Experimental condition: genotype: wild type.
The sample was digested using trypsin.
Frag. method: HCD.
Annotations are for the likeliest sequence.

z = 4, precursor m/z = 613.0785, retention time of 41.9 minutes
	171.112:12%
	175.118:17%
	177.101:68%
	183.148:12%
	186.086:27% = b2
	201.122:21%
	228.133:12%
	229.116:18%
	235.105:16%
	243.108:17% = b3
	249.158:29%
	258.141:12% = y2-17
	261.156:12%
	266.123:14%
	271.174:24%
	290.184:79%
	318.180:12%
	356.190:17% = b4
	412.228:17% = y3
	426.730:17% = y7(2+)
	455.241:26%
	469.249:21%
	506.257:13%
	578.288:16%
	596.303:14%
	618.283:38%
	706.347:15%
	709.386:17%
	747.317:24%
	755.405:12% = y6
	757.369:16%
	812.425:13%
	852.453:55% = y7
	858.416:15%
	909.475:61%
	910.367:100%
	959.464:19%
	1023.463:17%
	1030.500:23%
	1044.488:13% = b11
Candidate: (cam)-AGGLATTGDKDILDIVPTEIHQK
Confidence in the match: 0.40
Could also be: -
Measured neutral mass: 2448.285 Da